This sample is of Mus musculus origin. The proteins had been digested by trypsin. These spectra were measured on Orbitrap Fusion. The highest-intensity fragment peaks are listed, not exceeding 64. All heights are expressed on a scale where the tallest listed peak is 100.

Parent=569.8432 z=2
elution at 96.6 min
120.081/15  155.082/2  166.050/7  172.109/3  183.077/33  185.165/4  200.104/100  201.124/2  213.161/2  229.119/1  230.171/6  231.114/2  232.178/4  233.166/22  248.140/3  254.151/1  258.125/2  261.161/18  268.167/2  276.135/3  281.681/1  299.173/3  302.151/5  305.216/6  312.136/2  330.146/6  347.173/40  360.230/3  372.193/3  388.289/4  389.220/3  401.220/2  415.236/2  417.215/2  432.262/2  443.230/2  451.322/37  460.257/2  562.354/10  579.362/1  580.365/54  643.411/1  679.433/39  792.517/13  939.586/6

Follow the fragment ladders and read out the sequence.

The precursor sits at m/z 569.8432 with charge 2+, so the neutral mass is 1137.672 Da.

y ions, from the C-terminus, starting at water plus a proton (19.018):
y1 451.322: +432.304 = K(+304.21)
y2 580.365: +129.043 = E
y3 679.433: +99.068 = V
y4 792.517: +113.084 = L/I
y5 939.586: +147.069 = F
From the end of the y ladder to the whole peptide (MH+): 199.09 = a gap, perhaps A + Q

b series read N-terminus first; origin at a proton (1.007):
b2 200.104: +199.097 = a gap, perhaps A + Q
b3 347.173: +147.069 = F
b4 460.257: +113.084 = L/I
The gap from the last b ion to the whole peptide (MH+, less water) is 660.41, which corresponds to residues left unassigned

Combined: [199.097]FLVEK[TMTpro]. These steps give only the mass of each gap. Mass does not tell L from I, so L stands for either.

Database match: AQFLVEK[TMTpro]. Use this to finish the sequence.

The gap of 199.097 is AQ, calculated 199.096.
Total: 1137.672 Da calculated, 1137.672 Da from the precursor.

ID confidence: 0.98
Peak assignments: imm. F at 120.081, a2 at 172.109, b2-NH3 at 183.077, int(LV-CO) at 185.165, b2 at 200.104, int(VE-CO) at 201.124, int(LV) at 213.161, int(VE) at 229.119, int(FL-CO) at 233.166, int(QF-CO) at 248.140, int(FL) at 261.161, int(QF) at 276.135, tag ion at 305.216, b3-NH3 at 330.146, b3 at 347.173, int(FLV) at 360.230, int(QFL) at 389.220, a4 at 432.262, b4-NH3 at 443.230, y1 at 451.322, b4 at 460.257, y2-H2O at 562.354, y2 at 580.365, y3 at 679.433, y4 at 792.517, y5 at 939.586